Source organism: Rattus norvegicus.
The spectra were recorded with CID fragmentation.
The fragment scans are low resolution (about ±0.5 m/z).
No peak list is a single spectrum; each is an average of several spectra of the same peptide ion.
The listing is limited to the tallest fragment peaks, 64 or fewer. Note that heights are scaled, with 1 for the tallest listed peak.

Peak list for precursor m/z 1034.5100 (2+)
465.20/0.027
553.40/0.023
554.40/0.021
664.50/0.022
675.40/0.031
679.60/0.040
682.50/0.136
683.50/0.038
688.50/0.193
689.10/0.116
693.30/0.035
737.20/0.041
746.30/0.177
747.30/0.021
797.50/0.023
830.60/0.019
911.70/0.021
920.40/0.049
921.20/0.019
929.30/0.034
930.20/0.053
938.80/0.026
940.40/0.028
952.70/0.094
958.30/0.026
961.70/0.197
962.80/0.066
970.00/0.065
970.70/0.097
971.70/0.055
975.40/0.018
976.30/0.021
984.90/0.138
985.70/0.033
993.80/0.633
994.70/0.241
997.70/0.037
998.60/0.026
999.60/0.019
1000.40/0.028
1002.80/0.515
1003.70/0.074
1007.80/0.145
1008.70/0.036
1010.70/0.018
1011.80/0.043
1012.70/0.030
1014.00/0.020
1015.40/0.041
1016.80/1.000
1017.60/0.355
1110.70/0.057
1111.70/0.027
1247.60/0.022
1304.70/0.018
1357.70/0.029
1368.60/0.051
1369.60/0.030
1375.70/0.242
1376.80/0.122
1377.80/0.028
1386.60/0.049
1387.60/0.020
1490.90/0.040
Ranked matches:
1. EVSM[+15.9949]DDHKLSLDELHRK - firm
Calculated mass: 2067.0055 Da
Explained intensity: 27%
Assigned peaks: 553.40 [y4], 664.50 [y5-H2O], 675.40 [b6-H2O], 682.50 [y5], 683.50 [y5 iso1], 688.50 [y11++], 693.30 [b6], 746.30 [y12++], 797.50 [y6], 940.40 [b8-H2O], 952.70 [b16-H2O++], 958.30 [b8], 970.00 [y16++], 997.70 [y8], 998.60 [y8 iso1], 1110.70 [y9], 1111.70 [y9 iso1], 1357.70 [y11-H2O], 1368.60 [b12-H2O], 1375.70 [y11], 1376.80 [y11 iso1], 1386.60 [b12], 1387.60 [b12 iso1], 1490.90 [y12]